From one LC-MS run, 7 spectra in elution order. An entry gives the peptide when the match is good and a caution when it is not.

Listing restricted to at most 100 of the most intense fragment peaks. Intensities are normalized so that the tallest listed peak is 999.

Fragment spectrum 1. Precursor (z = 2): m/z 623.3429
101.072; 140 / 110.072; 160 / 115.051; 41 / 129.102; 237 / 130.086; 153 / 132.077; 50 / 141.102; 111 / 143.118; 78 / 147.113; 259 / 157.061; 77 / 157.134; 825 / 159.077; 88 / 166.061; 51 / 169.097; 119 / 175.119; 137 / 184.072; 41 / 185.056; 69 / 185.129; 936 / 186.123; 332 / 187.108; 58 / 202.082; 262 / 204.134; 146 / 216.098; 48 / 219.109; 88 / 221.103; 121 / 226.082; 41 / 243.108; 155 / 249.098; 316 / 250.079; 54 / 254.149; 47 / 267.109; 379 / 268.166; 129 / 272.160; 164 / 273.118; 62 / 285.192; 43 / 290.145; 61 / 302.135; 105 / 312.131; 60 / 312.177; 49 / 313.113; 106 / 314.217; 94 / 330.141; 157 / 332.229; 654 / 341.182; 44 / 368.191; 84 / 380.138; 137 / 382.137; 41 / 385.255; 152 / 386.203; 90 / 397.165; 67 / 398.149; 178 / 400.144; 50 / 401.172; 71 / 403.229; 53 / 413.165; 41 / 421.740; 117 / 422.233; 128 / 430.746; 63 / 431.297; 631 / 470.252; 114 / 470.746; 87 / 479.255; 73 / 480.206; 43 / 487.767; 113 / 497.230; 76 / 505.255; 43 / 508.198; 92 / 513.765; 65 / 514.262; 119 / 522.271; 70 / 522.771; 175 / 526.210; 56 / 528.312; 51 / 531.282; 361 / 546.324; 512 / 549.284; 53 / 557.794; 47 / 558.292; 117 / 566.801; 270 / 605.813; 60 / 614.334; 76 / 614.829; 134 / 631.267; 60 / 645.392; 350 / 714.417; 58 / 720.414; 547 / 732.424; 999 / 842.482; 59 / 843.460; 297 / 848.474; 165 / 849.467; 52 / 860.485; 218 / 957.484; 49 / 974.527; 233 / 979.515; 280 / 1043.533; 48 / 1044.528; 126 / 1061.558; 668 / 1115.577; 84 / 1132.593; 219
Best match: IASNQSVDVK(cam)K (prob. 65%); else IASNQSVDVKK(cam) (prob. 5%)
These differ only in where the modification sits.
What each peak is for the first candidate:
147.113	y1
332.229	y2
431.297	y3
546.324	y4
645.392	y5
732.424	y6
860.485	y7
430.746	y7++
974.527	y8
487.767	y8++
1061.558	y9
531.282	y9++
1132.593	y10
566.801	y10++
185.129	b2
272.160	b3
386.203	b4
514.262	b5
129.102	y1-H2O
130.086	y1-NH3
314.217	y2-H2O
528.312	y4-H2O
714.417	y6-H2O
843.460	y7-NH3
421.740	y7-H2O++
422.233	y7-NH3++
479.255	y8-NH3++
1044.528	y9-NH3
522.771	y9-NH3++
1115.577	y10-NH3
557.794	y10-H2O++
558.292	y10-NH3++
254.149	b3-H2O
368.191	b4-H2O
157.134	a2
614.334	parent-H2O++
614.829	parent-NH3++
159.077	internal-AS
169.097	internal-SV-H2O
184.072	internal-SN-H2O
187.108	internal-SV
202.082	internal-SN
216.098	internal-QS
243.108	internal-NQ
273.118	internal-ASN
285.192	internal-VK(cam)
302.135	internal-SVD
312.131	internal-SNQ-H2O
330.141	internal-SNQ
101.072	immonium Q

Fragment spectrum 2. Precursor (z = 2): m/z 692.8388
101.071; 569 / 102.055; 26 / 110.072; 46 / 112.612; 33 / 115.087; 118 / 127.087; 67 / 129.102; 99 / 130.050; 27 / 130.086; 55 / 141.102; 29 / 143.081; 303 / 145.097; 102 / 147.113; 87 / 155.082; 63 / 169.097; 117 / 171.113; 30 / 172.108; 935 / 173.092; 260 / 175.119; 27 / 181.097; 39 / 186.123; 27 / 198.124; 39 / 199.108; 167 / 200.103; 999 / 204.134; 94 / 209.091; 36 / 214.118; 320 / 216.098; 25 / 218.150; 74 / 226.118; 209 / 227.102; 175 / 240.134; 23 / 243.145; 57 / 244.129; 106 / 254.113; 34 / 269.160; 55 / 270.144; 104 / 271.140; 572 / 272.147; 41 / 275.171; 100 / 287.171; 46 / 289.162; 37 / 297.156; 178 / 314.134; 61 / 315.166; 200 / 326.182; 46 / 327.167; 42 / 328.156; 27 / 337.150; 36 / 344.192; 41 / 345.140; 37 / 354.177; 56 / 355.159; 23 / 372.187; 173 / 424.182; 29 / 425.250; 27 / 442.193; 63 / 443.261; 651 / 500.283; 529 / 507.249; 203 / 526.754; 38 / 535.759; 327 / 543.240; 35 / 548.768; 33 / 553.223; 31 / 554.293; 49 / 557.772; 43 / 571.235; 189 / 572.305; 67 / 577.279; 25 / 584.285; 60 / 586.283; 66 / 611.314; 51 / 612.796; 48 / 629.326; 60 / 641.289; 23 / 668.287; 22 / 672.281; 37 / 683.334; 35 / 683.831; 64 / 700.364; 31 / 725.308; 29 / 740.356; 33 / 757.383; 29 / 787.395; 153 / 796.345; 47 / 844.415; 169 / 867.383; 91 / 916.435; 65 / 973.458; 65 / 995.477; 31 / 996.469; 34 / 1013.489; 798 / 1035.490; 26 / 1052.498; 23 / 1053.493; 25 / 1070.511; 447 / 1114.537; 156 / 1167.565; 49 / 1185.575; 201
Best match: (cam)-AAATPESQEPQAK (prob. 60%)
What each peak is:
147.113	y1
218.150	y2
443.261	y4
572.305	y5
700.364	y6
787.395	y7
916.435	y8
1013.489	y9
507.249	y9++
1114.537	y10
557.772	y10++
1185.575	y11
200.103	b2
271.140	b3
372.187	b4
129.102	y1-H2O
130.086	y1-NH3
425.250	y4-H2O
554.293	y5-H2O
683.334	y6-NH3
995.477	y9-H2O
996.469	y9-NH3
548.768	y10-H2O++
1167.565	y11-H2O
584.285	y11-H2O++
354.177	b4-H2O
796.345	b8-NH3
101.071	a1
172.108	a2
243.145	a3
344.192	a4
683.831	parent-H2O++
115.087	internal-AA-CO
143.081	internal-AA
145.097	internal-AT-CO
155.082	internal-AT-H2O
171.113	internal-TP-CO
173.092	internal-AT
181.097	internal-TP-H2O
198.124	internal-PQ-CO
199.108	internal-TP
209.091	internal-PE-H2O
216.098	internal-SQ
226.118	internal-PQ
227.102	internal-PE
244.129	internal-AAT
270.144	internal-ATP
297.156	internal-PQA
314.134	internal-PES
337.150	internal-QEP-H2O
345.140	internal-ESQ
355.159	internal-QEP
442.193	internal-PESQ
571.235	internal-PESQE
668.287	internal-PESQEP
102.055	immonium E

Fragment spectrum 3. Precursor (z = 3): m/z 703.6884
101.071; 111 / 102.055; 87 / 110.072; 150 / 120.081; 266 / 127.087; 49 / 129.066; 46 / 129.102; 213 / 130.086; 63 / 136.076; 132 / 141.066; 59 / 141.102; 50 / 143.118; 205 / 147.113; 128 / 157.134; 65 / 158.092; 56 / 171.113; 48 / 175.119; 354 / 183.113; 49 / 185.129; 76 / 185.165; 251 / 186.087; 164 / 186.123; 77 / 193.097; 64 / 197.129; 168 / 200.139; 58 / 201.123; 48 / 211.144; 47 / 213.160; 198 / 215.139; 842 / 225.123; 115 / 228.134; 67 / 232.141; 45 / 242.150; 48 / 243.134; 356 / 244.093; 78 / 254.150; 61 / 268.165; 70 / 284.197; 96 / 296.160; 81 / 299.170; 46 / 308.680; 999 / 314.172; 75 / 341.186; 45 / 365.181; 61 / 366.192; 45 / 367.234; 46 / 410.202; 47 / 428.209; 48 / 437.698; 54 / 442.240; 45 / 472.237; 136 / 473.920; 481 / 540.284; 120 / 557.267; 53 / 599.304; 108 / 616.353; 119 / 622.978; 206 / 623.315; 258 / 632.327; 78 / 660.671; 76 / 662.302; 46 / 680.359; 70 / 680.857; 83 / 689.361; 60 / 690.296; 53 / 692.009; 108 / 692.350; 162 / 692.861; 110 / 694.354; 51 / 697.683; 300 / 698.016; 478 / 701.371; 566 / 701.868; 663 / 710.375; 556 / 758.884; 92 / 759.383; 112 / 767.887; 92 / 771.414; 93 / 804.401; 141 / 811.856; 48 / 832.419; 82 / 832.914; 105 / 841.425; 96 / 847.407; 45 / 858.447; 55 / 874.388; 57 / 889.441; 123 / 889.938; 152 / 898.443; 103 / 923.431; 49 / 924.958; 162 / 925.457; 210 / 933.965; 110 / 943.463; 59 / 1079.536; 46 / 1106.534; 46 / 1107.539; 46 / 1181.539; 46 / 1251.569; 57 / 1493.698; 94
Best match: ELANFDPSRPGPPN(deam)GRVER (prob. 98%)
Modified residues: deamidation on N14
Precursor mass error: +1.6 ppm
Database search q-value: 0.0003
Protein: Lipolysis-stimulated lipoprotein receptor (Lsr, Q99KG5)
Organism: Mus musculus
What each peak is:
175.119	y1
616.353	y5
308.680	y5++
366.192	y6++
540.284	y10++
710.375	y13++
767.887	y14++
841.425	y15++
898.443	y16++
933.965	y17++
622.978	y17+++
660.671	y18+++
243.134	b2
314.172	b3
428.209	b4
874.388	b8
1493.698	b14
158.092	y1-NH3
701.371	y13-H2O++
701.868	y13-NH3++
758.884	y14-H2O++
759.383	y14-NH3++
832.419	y15-H2O++
832.914	y15-NH3++
889.441	y16-H2O++
889.938	y16-NH3++
924.958	y17-H2O++
925.457	y17-NH3++
225.123	b2-H2O
296.160	b3-H2O
410.202	b4-H2O
557.267	b5-H2O
102.055	a1
215.139	a2
697.683	parent-H2O+++
698.016	parent-NH3+++
157.134	internal-LA-CO
185.129	internal-LA
186.087	internal-AN
299.170	internal-LAN
442.240	internal-GRVE
120.081	immonium F
623.315	y17+++ isotope

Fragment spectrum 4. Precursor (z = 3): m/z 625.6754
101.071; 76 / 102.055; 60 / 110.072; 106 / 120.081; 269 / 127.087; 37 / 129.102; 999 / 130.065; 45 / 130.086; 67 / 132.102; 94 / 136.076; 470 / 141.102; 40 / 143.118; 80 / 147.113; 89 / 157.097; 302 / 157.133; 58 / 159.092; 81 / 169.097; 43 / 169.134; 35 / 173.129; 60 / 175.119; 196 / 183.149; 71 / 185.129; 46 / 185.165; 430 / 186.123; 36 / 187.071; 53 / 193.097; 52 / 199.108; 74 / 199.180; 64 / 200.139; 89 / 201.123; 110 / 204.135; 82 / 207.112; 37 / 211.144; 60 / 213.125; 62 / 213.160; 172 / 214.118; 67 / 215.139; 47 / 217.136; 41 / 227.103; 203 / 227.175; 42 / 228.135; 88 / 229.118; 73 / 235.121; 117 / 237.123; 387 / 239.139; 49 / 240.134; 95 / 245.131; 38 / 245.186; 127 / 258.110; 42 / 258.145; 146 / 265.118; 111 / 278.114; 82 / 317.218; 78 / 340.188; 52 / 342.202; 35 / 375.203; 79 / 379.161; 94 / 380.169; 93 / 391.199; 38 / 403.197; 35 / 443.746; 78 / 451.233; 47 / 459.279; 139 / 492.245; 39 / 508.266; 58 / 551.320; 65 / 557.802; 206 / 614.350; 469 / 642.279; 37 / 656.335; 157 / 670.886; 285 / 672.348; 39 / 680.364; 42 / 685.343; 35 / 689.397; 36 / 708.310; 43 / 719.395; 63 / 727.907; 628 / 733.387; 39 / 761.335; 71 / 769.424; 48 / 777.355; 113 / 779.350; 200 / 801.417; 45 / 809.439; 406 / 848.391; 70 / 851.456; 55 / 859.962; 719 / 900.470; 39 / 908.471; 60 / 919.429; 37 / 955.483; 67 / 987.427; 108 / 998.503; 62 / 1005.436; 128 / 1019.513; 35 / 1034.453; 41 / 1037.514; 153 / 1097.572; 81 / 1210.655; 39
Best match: GVTYNIIVEALQN(deam)QRR (prob. 95%)
Modified residues: deamidation on N13
Precursor mass error: +1.8 ppm
Protein: Fibronectin (Fn1, P11276)
Organism: Mus musculus
What each peak is:
175.119	y1
459.279	y3
443.746	y7++
508.266	y8++
557.802	y9++
670.886	y11++
727.907	y12++
809.439	y13++
859.962	y14++
157.097	b2
258.145	b3
685.343	y5-NH3
998.503	y8-NH3
1097.572	y9-NH3
1210.655	y10-NH3
719.395	y12-NH3++
851.456	y14-NH3++
240.134	b3-H2O
403.197	b4-H2O
129.102	a2
157.133	internal-AL-CO
173.129	internal-VT-CO
185.129	internal-AL
185.165	internal-IV-CO
199.180	internal-II-CO
200.139	internal-NI-CO
201.123	internal-VT
213.160	internal-IV
227.175	internal-II
228.135	internal-NI
229.118	internal-VE
237.123	internal-TY-CO
265.118	internal-TY
278.114	internal-YN
342.202	internal-IVE
379.161	internal-TYN
391.199	internal-YNI
492.245	internal-TYNI
101.071	immonium Q
102.055	immonium E
136.076	immonium Y

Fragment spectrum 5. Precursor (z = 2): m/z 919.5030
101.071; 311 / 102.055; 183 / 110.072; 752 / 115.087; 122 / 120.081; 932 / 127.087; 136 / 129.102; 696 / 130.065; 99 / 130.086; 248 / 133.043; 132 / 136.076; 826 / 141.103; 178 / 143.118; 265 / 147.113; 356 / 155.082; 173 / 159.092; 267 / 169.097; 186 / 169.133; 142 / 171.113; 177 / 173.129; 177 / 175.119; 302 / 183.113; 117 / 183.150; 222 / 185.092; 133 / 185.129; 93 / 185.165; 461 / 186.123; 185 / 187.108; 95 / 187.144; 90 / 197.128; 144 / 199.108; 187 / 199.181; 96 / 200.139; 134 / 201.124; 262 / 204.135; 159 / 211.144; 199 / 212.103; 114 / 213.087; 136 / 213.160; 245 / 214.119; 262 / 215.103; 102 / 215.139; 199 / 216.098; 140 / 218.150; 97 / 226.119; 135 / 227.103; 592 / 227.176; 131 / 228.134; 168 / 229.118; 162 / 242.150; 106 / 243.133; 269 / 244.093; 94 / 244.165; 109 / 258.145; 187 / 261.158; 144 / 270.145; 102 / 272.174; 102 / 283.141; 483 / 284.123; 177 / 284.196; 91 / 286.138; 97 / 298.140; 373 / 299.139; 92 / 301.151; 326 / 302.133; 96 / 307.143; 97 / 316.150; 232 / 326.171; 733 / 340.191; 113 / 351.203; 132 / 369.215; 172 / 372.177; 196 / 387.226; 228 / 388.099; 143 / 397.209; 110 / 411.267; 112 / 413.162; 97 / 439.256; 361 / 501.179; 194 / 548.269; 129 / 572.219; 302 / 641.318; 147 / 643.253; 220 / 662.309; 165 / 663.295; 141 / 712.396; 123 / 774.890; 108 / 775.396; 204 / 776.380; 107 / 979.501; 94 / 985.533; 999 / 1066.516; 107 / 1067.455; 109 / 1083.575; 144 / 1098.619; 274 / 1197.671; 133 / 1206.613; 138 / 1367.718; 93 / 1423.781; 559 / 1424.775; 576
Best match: VN(deam)SLPEVLPILNSNEAK (prob. 65%)
What each peak is:
147.113	y1
218.150	y2
548.269	y5
662.309	y6
775.396	y7
985.533	y9
1098.619	y10
1423.781	y13
712.396	y13++
215.103	b2
302.133	b3
641.318	b6
129.102	y1-H2O
130.086	y1-NH3
200.139	y2-H2O
201.124	y2-NH3
284.123	b3-H2O
397.209	b4-H2O
187.108	a2
102.055	immonium E
1424.775	y13 isotope

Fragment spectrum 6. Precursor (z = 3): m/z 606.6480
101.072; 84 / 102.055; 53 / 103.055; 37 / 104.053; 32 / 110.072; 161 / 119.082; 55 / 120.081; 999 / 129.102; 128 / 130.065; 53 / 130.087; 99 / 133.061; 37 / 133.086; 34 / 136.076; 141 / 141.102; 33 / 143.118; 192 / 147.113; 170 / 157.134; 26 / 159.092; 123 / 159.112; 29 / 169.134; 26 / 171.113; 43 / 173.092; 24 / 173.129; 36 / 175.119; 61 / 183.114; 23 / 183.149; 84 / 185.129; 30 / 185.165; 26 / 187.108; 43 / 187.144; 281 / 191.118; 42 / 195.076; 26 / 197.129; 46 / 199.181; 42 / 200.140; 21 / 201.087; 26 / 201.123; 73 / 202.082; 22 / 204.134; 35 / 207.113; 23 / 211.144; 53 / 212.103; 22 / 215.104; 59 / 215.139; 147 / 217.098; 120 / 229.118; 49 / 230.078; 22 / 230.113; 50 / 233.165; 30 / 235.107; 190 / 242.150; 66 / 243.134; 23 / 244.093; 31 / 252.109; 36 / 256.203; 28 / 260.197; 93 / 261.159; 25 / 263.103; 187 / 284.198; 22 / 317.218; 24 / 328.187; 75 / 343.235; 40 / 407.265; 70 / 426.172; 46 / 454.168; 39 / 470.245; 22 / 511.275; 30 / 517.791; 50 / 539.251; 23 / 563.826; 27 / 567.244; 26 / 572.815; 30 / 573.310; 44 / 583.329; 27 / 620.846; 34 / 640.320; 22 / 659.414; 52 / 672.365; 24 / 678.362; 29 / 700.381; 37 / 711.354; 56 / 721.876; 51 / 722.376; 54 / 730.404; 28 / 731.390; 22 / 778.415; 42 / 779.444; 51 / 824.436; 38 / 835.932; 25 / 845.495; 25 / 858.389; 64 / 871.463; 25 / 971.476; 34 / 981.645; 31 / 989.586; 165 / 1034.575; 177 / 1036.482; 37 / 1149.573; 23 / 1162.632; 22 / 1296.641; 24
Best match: FDLSN(deam)NHPLGMAIFLK (prob. 80%); else FDLSNN(deam)HPLGMAIFLK (prob. 15%)
These differ only in where the modification sits.
Protein: Fatty acid synthase (Fasn, P19096)
Organism: Mus musculus
What each peak is for the first candidate:
147.113	y1
260.197	y2
407.265	y3
204.134	y3++
779.444	y7
989.586	y9
563.826	y10++
620.846	y11++
678.362	y12++
721.876	y13++
778.415	y14++
835.932	y15++
263.103	b2
129.102	y1-H2O
130.087	y1-NH3
235.107	a2
454.168	internal-SN(deam)NH
470.245	internal-PLGMA
583.329	internal-PLGMAI
104.053	immonium M
110.072	immonium H
120.081	immonium F
722.376	y13++ isotope

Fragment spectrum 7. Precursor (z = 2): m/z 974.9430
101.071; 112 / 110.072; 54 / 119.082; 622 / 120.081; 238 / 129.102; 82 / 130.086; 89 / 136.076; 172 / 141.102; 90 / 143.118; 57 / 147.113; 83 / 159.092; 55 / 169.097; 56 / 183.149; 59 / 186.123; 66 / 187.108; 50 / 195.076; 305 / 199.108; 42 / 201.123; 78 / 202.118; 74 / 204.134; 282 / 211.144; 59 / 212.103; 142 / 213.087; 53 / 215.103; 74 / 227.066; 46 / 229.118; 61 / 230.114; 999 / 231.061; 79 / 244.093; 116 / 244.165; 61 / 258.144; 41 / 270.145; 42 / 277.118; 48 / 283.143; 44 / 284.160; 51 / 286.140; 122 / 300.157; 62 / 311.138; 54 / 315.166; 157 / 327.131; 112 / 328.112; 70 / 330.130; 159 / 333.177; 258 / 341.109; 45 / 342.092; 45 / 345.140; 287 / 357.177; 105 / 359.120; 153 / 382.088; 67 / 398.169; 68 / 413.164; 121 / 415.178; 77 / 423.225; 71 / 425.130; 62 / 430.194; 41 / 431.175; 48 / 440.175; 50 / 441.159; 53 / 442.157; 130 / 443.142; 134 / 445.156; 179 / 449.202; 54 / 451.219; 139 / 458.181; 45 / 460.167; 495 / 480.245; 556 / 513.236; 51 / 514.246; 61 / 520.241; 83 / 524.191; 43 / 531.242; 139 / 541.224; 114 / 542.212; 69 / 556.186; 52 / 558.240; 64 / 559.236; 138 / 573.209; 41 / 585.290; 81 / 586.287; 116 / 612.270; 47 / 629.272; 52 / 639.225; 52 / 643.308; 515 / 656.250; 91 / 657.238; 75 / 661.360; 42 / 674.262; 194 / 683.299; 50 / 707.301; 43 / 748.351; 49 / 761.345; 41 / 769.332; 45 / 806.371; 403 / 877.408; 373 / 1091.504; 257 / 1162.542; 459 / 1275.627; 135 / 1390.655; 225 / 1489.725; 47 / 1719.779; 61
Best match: TQDDVDIADVAYYFEK(cam) (prob. 40%); else TQDDVDIADVAYYFE(cam)K (prob. 30%)
These differ only in where the modification sits.
What each peak is for the first candidate:
204.134	y1
333.177	y2
480.245	y3
643.308	y4
806.371	y5
877.408	y6
1091.504	y8
1162.542	y9
1275.627	y10
1390.655	y11
1489.725	y12
1719.779	y14
230.114	b2
345.140	b3
460.167	b4
559.236	b5
674.262	b6
186.123	y1-H2O
187.108	y1-NH3
315.166	y2-H2O
212.103	b2-H2O
213.087	b2-NH3
327.131	b3-H2O
328.112	b3-NH3
442.157	b4-H2O
443.142	b4-NH3
541.224	b5-H2O
542.212	b5-NH3
656.250	b6-H2O
657.238	b6-NH3
769.332	b7-H2O
202.118	a2
531.242	a5
201.123	internal-DI-CO
215.103	internal-DV
229.118	internal-DI
231.061	internal-DD
244.093	internal-QD
277.118	internal-FE
283.143	internal-YF-CO
286.140	internal-ADV
300.157	internal-DIA
311.138	internal-YF
330.130	internal-DDV
357.177	internal-ADVA
359.120	internal-QDD
398.169	internal-AYY
445.156	internal-DDVD
449.202	internal-DVAY
101.071	immonium Q
120.081	immonium F
136.076	immonium Y

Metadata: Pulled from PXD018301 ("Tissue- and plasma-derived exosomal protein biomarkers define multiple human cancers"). The study covers Homo sapiens and Mus musculus. The study profiles the proteome of exosomes and exomeres from cancer cell lines, tissue explants, plasma and other bodily fluids to find pan-exosome markers and cancer-specific exosomal protein biomarkers. Conditions of this sample: strain: 4T1 (breast cancer cell line); material: exosomes from cell culture supernatant; extract: sequential ultracentrifugation, tryptic digest. Digestion of the proteins employed trypsin. Note that fragmentation was by HCD.